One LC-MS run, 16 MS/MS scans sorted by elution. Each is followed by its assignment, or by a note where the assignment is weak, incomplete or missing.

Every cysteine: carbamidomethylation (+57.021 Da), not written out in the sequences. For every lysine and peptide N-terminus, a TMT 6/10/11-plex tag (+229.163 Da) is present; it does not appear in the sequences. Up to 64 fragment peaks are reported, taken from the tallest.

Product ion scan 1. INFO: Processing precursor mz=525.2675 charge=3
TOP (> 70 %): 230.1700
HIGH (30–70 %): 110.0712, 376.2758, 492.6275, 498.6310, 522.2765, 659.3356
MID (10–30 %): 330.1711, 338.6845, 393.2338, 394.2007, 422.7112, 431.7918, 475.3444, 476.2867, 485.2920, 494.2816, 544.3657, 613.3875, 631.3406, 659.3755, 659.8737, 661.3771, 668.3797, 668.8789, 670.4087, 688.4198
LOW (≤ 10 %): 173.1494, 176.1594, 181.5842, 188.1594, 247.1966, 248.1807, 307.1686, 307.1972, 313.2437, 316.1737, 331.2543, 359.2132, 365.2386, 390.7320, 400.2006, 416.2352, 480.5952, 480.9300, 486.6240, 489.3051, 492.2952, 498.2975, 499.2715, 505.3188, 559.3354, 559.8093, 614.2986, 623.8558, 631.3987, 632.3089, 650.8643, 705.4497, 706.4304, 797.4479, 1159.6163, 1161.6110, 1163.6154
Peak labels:
376.28: y(1)
475.34: y(2)
393.23: b(1)
522.28: b(2)
659.34: b(3)
330.17: b(3)^2+
394.20: b(4)^2+
422.71: b(5)^2+
544.37: y(3)-98
631.40: y(4)-98
688.42: y(5)-98
365.24: a(1)
494.28: a(2)
631.34: a(3)
110.07: imm H
230.17: intact tag
Candidates, best first:
1. YEHQGSS(ph)VK picked at isotope +1 [0.75]
2. YEHQGS(ph)SVK picked at isotope +1 [0.15]
The site of the modification is ambiguous.

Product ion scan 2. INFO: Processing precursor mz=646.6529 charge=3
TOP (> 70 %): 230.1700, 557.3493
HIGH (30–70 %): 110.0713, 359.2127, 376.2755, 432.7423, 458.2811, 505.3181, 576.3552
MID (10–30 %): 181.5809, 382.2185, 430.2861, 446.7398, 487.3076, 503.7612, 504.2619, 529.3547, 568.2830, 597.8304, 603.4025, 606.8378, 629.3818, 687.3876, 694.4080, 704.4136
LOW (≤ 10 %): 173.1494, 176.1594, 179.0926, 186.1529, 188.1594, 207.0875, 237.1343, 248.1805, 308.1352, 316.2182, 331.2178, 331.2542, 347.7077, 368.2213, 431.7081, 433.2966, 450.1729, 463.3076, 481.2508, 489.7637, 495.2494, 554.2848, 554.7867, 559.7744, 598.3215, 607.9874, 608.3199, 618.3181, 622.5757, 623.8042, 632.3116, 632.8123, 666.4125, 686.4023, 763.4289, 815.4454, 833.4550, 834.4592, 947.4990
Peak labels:
376.28: y(1)
505.32: y(2)
576.36: y(3)
704.41: y(4)
833.46: y(5)
947.50: y(6)
359.21: b(1)
458.28: b(2)
557.35: b(3)
694.41: b(4)
347.71: b(4)^2+
487.31: y(2)-18
686.40: y(4)-18
687.39: y(4)-17
815.45: y(5)-18
763.43: b(5)-98
382.22: b(5)-98^2+
446.74: b(6)-98^2+
503.76: b(7)-98^2+
568.28: b(8)-98^2+
632.31: b(9)-98^2+
331.22: a(1)
430.29: a(2)
529.35: a(3)
666.41: a(4)
237.13: int. VH
110.07: imm H
230.17: intact tag
504.26: b(7)-98^2+ isotope
632.81: b(9)-98^2+ isotope
834.46: y(5) isotope
Candidates, best first:
1. EVVHS(ph)ENEQAEK picked at isotope +1 [0.99]
Elemental formula: C73[13C]8H132N19[15N]2O31P; Theoretical neutral mass: 1935.9345 Da

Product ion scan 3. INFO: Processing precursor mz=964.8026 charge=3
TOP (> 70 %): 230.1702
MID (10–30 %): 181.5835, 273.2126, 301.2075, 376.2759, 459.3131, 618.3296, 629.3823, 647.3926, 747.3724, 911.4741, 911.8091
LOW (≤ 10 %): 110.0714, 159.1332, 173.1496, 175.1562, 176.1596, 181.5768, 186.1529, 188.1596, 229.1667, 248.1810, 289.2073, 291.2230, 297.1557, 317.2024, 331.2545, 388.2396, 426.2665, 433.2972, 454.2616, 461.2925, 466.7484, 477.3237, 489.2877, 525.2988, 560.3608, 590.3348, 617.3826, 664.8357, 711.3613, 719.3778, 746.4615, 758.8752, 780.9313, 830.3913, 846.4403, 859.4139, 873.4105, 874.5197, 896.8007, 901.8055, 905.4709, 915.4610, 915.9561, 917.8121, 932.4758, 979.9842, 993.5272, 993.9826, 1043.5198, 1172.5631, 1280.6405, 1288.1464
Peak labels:
376.28: y(1)
433.30: y(2)
317.20: b(1)
454.26: b(2)
525.30: b(3)
711.36: b(5)
915.96: b(13)-98^2+
289.21: a(1)
426.27: a(2)
110.07: imm H
230.17: intact tag
Candidates, best first:
1. SHAGEENTGKS(ph)YEGEENTGK picked at isotope +1 [0.40]
2. SHAGEENT(ph)GKSYEGEENTGK picked at isotope +1 [0.20]
3. SHAGEENTGKSY(ph)EGEENTGK picked at isotope +1 [0.05]
The site of the modification is ambiguous.

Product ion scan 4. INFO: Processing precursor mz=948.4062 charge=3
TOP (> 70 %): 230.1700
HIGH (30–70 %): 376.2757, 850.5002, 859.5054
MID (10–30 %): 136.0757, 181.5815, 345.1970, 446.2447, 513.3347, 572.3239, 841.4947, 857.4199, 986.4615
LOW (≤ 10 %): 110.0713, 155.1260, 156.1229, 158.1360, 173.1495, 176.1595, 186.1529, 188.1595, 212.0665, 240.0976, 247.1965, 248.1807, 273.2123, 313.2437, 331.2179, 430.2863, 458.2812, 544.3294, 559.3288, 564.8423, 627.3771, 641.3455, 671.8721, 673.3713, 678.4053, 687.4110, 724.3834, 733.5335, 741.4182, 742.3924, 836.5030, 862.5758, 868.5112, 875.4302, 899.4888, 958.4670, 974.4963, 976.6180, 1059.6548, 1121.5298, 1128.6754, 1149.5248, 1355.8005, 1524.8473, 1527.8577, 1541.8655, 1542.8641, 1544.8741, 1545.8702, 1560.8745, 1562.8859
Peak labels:
376.28: y(1)
513.33: y(2)
627.38: y(3)
741.42: y(4)
331.22: b(1)
446.24: b(2)
559.33: b(3)
673.37: b(4)
742.39: b(5)-98
857.42: b(6)-98
986.46: b(7)-98
1149.52: b(8)-98
110.07: imm H
136.08: imm Y
230.17: intact tag
Candidates, best first:
1. TDINS(ph)DEYM(ox)NNSYNDNNHK picked at isotope +1 [0.80]
2. TDINSDEYM(ox)NNS(ph)YNDNNHK picked at isotope +1 [0.05]
3. TDINSDEYM(ox)NNSY(ph)NDNNHK picked at isotope +1 [0.05]
The site of the modification is ambiguous.

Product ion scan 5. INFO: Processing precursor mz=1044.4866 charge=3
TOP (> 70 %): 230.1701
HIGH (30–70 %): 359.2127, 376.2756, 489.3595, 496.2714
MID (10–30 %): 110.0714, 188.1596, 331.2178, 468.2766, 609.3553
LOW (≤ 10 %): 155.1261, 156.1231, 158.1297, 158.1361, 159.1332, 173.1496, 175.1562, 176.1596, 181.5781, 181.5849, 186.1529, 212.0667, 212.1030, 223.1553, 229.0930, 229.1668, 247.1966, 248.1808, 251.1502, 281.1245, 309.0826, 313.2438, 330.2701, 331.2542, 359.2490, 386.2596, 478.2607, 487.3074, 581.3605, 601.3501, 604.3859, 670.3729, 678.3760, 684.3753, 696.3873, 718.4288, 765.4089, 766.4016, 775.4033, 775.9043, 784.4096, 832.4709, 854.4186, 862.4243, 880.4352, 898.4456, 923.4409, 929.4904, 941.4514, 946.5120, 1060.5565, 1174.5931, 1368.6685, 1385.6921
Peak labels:
376.28: y(1)
489.36: y(2)
604.39: y(3)
718.43: y(4)
832.47: y(5)
946.51: y(6)
1060.56: y(7)
1174.59: y(8)
1385.69: y(10)
359.21: b(1)
496.27: b(2)
609.36: b(3)
696.39: b(4)
359.25: y(1)-17
929.49: y(6)-17
1368.67: y(10)-17
478.26: b(2)-18
678.38: b(4)-18
765.41: b(5)-98
880.44: b(6)-98
331.22: a(1)
468.28: a(2)
581.36: a(3)
212.10: int. PN
223.16: int. HI-28
229.09: int. NN
251.15: int. HI
487.31: int. KE
601.35: int. KEN
110.07: imm H
230.17: intact tag
Candidates, best first:
1. EHISS(ph)DKENS(ph)PNNNNNNDLK picked at isotope +1 [0.95]
Elemental formula: C114[13C]12H205N34[15N]3O51P2; Theoretical neutral mass: 3129.4374 Da

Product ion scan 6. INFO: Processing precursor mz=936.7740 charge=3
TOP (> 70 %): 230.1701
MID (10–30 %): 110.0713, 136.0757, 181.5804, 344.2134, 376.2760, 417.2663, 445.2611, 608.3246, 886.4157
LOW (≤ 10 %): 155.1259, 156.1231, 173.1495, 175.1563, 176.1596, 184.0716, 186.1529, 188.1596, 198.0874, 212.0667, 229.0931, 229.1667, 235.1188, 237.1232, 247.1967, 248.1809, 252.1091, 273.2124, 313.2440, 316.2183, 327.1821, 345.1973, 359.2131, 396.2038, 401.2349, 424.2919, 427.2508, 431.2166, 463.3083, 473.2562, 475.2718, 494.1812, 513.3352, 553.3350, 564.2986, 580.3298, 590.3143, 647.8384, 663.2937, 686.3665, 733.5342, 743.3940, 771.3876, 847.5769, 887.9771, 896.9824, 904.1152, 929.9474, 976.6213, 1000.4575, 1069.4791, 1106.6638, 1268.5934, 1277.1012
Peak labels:
376.28: y(1)
733.53: y(2)
847.58: y(3)
424.29: y(3)^2+
976.62: y(4)
553.34: y(5)^2+
344.21: b(1)
445.26: b(2)
608.32: b(3)
771.39: b(4)
886.42: b(5)
1000.46: b(6)
427.25: b(2)-18
590.31: b(3)-18
1069.48: b(7)-98
316.22: a(1)
417.27: a(2)
580.33: a(3)
743.39: a(4)
136.08: imm Y
230.17: intact tag
Candidates, best first:
1. NTYYDNS(ph)YNEEEENKK picked at isotope +1 [0.70]
2. NTYYDNSY(ph)NEEEENKK picked at isotope +1 [0.25]
The site of the modification is ambiguous.

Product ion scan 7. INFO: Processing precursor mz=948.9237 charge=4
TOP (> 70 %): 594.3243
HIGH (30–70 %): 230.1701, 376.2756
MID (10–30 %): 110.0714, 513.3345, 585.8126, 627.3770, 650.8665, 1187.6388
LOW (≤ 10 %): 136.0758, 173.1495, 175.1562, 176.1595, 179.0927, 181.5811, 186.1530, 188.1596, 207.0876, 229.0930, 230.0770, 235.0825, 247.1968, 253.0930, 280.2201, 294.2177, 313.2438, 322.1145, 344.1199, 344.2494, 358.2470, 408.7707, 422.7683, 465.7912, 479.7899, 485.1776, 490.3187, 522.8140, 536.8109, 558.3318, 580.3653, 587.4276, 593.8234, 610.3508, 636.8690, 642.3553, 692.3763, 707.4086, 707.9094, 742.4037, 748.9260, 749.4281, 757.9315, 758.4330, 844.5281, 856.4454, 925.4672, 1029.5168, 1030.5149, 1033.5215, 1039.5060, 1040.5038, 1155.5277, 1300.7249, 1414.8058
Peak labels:
376.28: y(1)
513.33: y(2)
627.38: y(3)
742.40: y(4)
856.45: y(5)
587.43: b(1)
294.22: b(1)^2+
358.25: b(2)^2+
844.53: b(3)
422.77: b(3)^2+
479.79: b(4)^2+
536.81: b(5)^2+
1187.64: b(6)
594.32: b(6)^2+
1300.72: b(7)
650.87: b(7)^2+
707.41: b(8)^2+
757.93: b(9)^2+
610.35: y(3)-17
925.47: y(6)-18
1039.51: y(7)-18
1040.50: y(7)-17
1155.53: y(8)-17
585.81: b(6)-17^2+
642.36: b(7)-17^2+
748.93: b(9)-18^2+
229.09: int. NN
230.08: int. ND
253.09: int. HD
344.12: int. NND
110.07: imm H
136.08: imm Y
230.17: intact tag
707.91: b(8)^2+ isotope
749.43: b(9)-18^2+ isotope
758.43: b(9)^2+ isotope
Candidates, best first:
1. KQENNDILTT(ph)NNN(deam)DY(ph)SHDNSNDNHK [0.10]
2. KQENNDILTTNNNDYS(ph)HDNS(ph)NDNHK picked at isotope +1 [0.10]
3. KQENNDILTT(ph)NN(deam)NDY(ph)SHDNSNDNHK [0.10]
4. KQENNDILTT(ph)N(deam)NNDY(ph)SHDNSNDNHK [0.10]

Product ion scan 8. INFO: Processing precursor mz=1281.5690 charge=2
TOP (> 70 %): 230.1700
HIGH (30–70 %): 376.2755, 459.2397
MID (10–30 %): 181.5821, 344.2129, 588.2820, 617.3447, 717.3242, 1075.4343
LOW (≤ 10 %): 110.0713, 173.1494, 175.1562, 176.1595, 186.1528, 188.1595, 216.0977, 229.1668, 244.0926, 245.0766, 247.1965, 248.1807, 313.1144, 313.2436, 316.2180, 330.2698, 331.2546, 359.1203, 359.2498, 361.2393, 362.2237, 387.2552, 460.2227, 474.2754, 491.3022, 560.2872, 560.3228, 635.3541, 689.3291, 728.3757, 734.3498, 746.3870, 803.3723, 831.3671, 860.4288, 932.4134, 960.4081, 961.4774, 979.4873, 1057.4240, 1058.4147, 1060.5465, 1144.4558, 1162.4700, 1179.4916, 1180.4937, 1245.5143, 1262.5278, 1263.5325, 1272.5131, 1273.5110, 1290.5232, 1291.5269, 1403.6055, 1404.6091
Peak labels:
376.28: y(1)
491.30: y(2)
344.21: b(1)
459.24: b(2)
588.28: b(3)
717.32: b(4)
831.37: b(5)
960.41: b(6)
1075.43: b(7)
1162.47: b(8)
1290.52: b(9)
1403.61: b(10)
359.25: y(1)-17
474.28: y(2)-17
560.32: y(3)-98
617.34: y(4)-98
746.39: y(5)-98
860.43: y(6)-98
961.48: y(7)-98
1060.55: y(8)-98
1057.42: b(7)-18
1058.41: b(7)-17
1144.46: b(8)-18
1272.51: b(9)-18
1273.51: b(9)-17
316.22: a(1)
560.29: a(3)
689.33: a(4)
803.37: a(5)
932.41: a(6)
1262.53: a(9)
216.10: int. SQ
244.09: int. EN
245.08: int. DE
359.12: int. NED
230.17: intact tag
1263.53: a(9) isotope
1291.53: b(9) isotope
1404.61: b(10) isotope
Candidates, best first:
1. NDEENEDSQLVTNEGS(ph)DK picked at isotope +1 [0.80]
2. NDEENEDSQLVT(ph)NEGSDK picked at isotope +1 [0.15]
The site of the modification is ambiguous.

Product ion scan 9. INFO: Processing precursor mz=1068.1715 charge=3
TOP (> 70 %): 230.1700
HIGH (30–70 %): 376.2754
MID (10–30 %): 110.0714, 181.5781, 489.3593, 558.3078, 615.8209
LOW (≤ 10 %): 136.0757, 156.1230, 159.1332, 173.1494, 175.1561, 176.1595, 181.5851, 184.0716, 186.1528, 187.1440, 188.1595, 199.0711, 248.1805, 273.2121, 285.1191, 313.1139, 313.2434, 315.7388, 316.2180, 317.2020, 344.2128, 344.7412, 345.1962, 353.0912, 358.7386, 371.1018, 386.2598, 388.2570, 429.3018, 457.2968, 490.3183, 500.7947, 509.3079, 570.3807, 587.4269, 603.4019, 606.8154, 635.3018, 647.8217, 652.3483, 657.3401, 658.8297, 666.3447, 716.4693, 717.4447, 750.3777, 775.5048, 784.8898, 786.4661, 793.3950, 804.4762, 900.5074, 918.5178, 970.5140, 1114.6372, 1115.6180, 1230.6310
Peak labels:
376.28: y(1)
489.36: y(2)
603.40: y(3)
717.44: y(4)
804.48: y(5)
918.52: y(6)
606.82: y(8)^2+
587.43: b(1)
716.47: b(2)
358.74: b(2)^2+
647.82: b(7)^2+
900.51: y(6)-18
1114.64: y(8)-98
1230.63: b(7)-64
775.50: a(3)
230.17: intact tag
Candidates, best first:
1. KESM(ox)NDDTANS(ph)EIT(ph)LNSNNIK picked at isotope +1 [0.55]
2. KESM(ox)NDDT(ph)ANSEIT(ph)LNSNNIK picked at isotope +1 [0.25]
The site of the modification is ambiguous.

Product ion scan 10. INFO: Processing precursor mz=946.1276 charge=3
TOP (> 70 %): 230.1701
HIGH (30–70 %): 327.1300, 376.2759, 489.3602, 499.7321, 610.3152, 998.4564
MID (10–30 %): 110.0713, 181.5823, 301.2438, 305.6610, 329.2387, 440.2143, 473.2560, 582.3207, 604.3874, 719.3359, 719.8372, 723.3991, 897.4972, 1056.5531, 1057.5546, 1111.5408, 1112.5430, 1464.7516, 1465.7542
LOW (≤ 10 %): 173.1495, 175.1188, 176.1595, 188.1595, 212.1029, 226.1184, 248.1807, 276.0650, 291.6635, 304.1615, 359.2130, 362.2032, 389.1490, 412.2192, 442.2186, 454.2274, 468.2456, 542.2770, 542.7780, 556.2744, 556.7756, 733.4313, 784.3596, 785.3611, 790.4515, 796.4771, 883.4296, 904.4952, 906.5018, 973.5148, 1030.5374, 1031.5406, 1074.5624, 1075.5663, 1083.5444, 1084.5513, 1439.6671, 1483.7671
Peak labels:
376.28: y(1)
489.36: y(2)
604.39: y(3)
733.43: y(4)
790.45: y(5)
904.50: y(6)
359.21: b(1)
473.26: b(2)
610.32: b(3)
305.66: b(3)^2+
723.40: b(4)
362.20: b(4)^2+
883.43: b(5)
442.22: b(5)^2+
998.46: b(6)
499.73: b(6)^2+
1111.54: b(7)
556.27: b(7)^2+
719.34: b(10)^2+
973.51: y(7)-98
1074.56: y(8)-98
582.32: a(3)
1083.54: a(7)
212.10: int. PN
276.07: int. CD
327.13: int. PND
389.15: int. LCD
440.21: int. DLPN
110.07: imm H
230.17: intact tag
556.78: b(7)^2+ isotope
719.84: b(10)^2+ isotope
1075.57: y(8)-98 isotope
1084.55: a(7) isotope
1112.54: b(7) isotope
Candidates, best first:
1. ENHLCDLPNDIITS(ph)NGEDIK picked at isotope +1 [0.85]
2. ENHLCDLPNDIIT(ph)SNGEDIK picked at isotope +1 [0.15]
The site of the modification is ambiguous.
Elemental formula: C111[13C]8H194N29[15N]2O44PS; Theoretical neutral mass: 2834.3563 Da

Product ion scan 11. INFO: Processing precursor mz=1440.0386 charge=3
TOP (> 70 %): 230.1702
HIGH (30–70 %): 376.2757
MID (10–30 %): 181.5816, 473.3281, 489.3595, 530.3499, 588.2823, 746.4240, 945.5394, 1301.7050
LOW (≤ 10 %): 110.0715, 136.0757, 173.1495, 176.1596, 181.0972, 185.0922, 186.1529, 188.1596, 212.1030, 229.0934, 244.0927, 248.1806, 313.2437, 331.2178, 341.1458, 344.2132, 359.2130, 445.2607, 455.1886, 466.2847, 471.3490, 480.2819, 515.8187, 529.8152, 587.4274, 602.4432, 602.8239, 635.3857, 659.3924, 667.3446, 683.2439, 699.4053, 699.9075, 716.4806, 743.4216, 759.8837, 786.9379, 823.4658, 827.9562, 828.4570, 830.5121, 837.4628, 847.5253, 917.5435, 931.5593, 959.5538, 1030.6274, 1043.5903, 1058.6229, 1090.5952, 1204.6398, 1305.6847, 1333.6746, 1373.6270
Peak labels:
376.28: y(1)
473.33: y(2)
530.35: y(3)
659.39: y(4)
746.42: y(5)
1043.59: y(8)
359.21: b(1)
588.28: b(3)
945.54: b(4)
1058.62: b(5)
529.82: b(5)^2+
699.41: b(8)^2+
827.96: b(11)-98^2+
331.22: a(1)
445.26: a(2)
917.54: a(4)
1030.63: a(5)
230.17: intact tag
699.91: b(8)^2+ isotope
828.46: b(11)-98^2+ isotope
Candidates, best first:
1. ENDKLPLESS(ph)TITSPTESGSSDTEETPSISEGPK picked at isotope +1 [0.20]
2. ENDKLPLESSTITSPTESGSSDTEET(ph)PSISEGPK picked at isotope +1 [0.20]
3. ENDKLPLES(ph)STITSPTESGSSDTEETPSISEGPK picked at isotope +1 [0.15]
4. ENDKLPLESSTITS(ph)PTESGSSDTEETPSISEGPK picked at isotope +1 [0.10]
The site of the modification is ambiguous.

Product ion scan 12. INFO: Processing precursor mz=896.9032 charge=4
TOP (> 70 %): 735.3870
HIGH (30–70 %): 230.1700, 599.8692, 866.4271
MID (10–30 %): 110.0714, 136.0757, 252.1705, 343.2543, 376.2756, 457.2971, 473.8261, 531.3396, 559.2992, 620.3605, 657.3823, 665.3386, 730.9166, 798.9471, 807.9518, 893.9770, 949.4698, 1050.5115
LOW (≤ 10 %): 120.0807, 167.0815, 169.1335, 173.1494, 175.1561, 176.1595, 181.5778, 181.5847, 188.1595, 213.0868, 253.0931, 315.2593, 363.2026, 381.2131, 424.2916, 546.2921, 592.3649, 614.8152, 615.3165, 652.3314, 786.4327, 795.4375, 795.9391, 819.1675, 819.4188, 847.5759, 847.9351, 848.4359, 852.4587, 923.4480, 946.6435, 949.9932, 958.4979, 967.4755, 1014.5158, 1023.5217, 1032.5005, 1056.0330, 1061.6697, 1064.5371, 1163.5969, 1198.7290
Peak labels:
376.28: y(1)
847.58: y(3)
424.29: y(3)^2+
946.64: y(4)
473.83: y(4)^2+
1061.67: y(5)
531.34: y(5)^2+
1198.73: y(6)
599.87: y(6)^2+
657.38: y(7)^2+
730.92: y(8)^2+
795.44: y(9)^2+
852.46: y(10)^2+
343.25: b(1)
457.30: b(2)
620.36: b(3)
735.39: b(4)
866.43: b(5)
967.48: b(6)
786.43: y(9)-18^2+
893.98: y(11)-98^2+
958.50: y(12)-98^2+
949.47: b(6)-18
1050.51: b(7)-98
1163.60: b(8)-98
315.26: a(1)
592.36: a(3)
253.09: int. DH
110.07: imm H
120.08: imm F
136.08: imm Y
230.17: intact tag
795.94: y(9)^2+ isotope
Candidates, best first:
1. LNYDMTT(ph)IT(ph)EET(ph)NEFDHDVNKK [0.85]
2. LNYDMT(ph)TIT(ph)EET(ph)NEFDHDVNKK [0.10]
The site of the modification is ambiguous.
Elemental formula: C137[13C]12H236N32[15N]3O58P3S; Theoretical neutral mass: 3583.5841 Da

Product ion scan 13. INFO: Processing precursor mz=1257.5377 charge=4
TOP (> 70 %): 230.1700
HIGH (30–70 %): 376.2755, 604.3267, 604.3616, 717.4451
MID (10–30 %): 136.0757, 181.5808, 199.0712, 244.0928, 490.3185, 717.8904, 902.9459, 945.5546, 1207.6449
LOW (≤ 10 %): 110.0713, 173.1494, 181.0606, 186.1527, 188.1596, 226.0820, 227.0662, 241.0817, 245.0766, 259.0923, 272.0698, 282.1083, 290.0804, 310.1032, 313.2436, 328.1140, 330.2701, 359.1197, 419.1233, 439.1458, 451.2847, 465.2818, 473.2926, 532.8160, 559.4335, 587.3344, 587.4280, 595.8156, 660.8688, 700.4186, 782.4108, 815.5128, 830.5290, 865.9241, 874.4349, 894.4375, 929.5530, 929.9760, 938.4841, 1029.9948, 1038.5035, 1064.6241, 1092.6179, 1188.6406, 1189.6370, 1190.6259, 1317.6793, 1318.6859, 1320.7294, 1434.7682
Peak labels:
376.28: y(1)
490.32: y(2)
604.36: y(3)
717.45: y(4)
830.53: y(5)
945.55: y(6)
1188.64: y(8)
1317.68: y(9)
587.43: b(1)
815.51: b(3)
929.55: b(4)
465.28: b(4)^2+
1092.62: b(5)
1207.64: b(6)
604.33: b(6)^2+
1320.73: b(7)
660.87: b(7)^2+
1434.77: b(8)
717.89: b(8)^2+
782.41: b(9)^2+
473.29: y(2)-17
587.33: y(3)-17
700.42: y(4)-17
1189.64: b(6)-18
1190.63: b(6)-17
595.82: b(6)-17^2+
874.43: b(11)-98^2+
902.95: b(12)-98^2+
1038.50: b(15)-98^2+
559.43: a(1)
1064.62: a(5)
226.08: int. NE-18
227.07: int. DE-18
241.08: int. EE-18
244.09: int. NE
245.08: int. DE
259.09: int. EE
272.07: int. EC-18
290.08: int. EC
359.12: int. NED
419.12: int. ECE
136.08: imm Y
230.17: intact tag
1318.69: y(9) isotope
Candidates, best first:
1. KNNNYDINES(ph)DGVGDYGDDECEEES(ph)EIENEDIINNK picked at isotope +1 [0.70]
2. KNNNYDINES(ph)DGVGDY(ph)GDDECEEESEIENEDIINNK picked at isotope +1 [0.30]
The site of the modification is ambiguous.

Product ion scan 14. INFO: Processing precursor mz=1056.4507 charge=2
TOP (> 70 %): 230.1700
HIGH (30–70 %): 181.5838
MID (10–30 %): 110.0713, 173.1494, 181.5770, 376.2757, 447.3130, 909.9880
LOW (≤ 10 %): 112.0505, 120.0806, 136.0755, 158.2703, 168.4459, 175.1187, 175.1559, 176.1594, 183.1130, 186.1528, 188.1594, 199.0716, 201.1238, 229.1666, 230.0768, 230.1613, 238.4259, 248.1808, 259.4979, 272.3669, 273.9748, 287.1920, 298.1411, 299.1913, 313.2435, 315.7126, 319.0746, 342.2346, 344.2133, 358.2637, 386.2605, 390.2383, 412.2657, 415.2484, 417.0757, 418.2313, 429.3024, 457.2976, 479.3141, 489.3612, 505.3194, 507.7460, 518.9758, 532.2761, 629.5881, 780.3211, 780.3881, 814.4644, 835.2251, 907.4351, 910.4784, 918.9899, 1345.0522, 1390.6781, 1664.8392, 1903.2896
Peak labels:
376.28: y(1)
447.31: y(2)
287.19: b(1)
418.23: b(2)
532.28: b(3)
780.39: b(5)
358.26: y(1)-18
429.30: y(2)-18
390.24: a(2)
120.08: imm F
230.17: intact tag
Candidates, best first:
1. GMNFTGS(ph)VS(ph)S(ph)LDAK [0.50]
2. GMNFT(ph)GSVS(ph)S(ph)LDAK [0.05]
The site of the modification is ambiguous.

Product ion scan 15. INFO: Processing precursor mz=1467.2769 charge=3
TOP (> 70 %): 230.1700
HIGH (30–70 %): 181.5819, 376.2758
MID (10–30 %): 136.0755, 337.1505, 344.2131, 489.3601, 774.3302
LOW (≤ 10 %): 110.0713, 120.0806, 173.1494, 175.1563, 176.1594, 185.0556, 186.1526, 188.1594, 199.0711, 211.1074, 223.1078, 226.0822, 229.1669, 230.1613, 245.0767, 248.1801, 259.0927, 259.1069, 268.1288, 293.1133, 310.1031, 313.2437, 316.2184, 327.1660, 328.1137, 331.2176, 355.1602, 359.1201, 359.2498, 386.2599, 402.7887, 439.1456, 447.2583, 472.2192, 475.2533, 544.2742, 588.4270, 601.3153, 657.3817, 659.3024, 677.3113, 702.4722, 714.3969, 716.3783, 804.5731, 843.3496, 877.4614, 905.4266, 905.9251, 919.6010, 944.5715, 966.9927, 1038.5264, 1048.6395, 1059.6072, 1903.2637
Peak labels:
376.28: y(1)
489.36: y(2)
588.43: y(3)
702.47: y(4)
944.57: y(6)
1059.61: y(7)
344.21: b(1)
475.25: b(2)
359.25: y(1)-17
544.27: b(3)-98
659.30: b(4)-98
774.33: b(5)-98
316.22: a(1)
447.26: a(2)
359.12: int. NED
716.38: int. KNED
136.08: imm Y
230.17: intact tag
Candidates, best first:
1. NMS(ph)DDS(ph)S(ph)S(ph)LKNEDIYENDDNYIDNQNVIK [0.15]
2. NMS(ph)DDS(ph)S(ph)SLKNEDIY(ph)ENDDNYIDNQNVIK [0.10]
3. NMS(ph)DDS(ph)S(ph)SLKNEDIYENDDNY(ph)IDNQNVIK [0.10]
4. NMS(ph)DDS(ph)SS(ph)LKNEDIY(ph)ENDDNYIDNQNVIK [0.10]
The site of the modification is ambiguous.

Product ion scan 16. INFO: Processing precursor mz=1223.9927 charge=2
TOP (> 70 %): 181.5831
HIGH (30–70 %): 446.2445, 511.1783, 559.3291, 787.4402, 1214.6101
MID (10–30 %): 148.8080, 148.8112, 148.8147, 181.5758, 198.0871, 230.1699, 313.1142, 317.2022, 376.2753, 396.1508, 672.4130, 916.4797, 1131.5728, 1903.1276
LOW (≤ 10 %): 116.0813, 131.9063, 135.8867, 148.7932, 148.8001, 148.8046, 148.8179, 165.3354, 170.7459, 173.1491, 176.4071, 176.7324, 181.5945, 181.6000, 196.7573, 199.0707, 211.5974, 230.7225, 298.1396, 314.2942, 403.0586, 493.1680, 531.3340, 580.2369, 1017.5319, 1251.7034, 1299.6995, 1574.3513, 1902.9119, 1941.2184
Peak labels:
317.20: b(1)
446.24: b(2)
559.33: b(3)
672.41: b(4)
787.44: b(5)
916.48: b(6)
1017.53: b(7)
1131.57: b(8)
1214.61: b(9)-98
531.33: a(3)
230.17: intact tag
Candidates, best first:
1. SELLDETNT(ph)IPTS(ph)NT(ph)DVE [0.35]
2. SELLDETNT(ph)IPT(ph)S(ph)NTDVE [0.25]
3. SELLDETNT(ph)IPT(ph)SNT(ph)DVE [0.25]
4. SELLDETNTIPT(ph)S(ph)NT(ph)DVE [0.15]
The site of the modification is ambiguous.

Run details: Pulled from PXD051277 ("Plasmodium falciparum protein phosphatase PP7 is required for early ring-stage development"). The sample comes from Plasmodium falciparum 3D7. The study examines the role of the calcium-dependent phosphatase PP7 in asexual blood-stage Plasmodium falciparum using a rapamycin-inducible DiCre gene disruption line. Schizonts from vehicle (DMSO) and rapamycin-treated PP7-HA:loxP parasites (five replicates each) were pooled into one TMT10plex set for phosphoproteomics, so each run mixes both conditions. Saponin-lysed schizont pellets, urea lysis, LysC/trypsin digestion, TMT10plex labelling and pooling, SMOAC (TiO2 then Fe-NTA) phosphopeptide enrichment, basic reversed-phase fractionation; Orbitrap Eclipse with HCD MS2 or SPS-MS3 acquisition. Sample conditions: strain: 3D7 DiCre PP7-HA:loxP; material: schizonts (saponin-lysed parasite pellet); medium: RPMI 1640 with Albumax II in human erythrocytes; extract: SMOAC phosphopeptide enrichment, basic reversed-phase fractionation; tmt channels: vehicle (DMSO) vs rapamycin-induced PP7 disruption, 5 each; fraction: fraction 4. Digestion of the proteins employed trypsin. Instrument = Orbitrap Eclipse; fragmentation = HCD.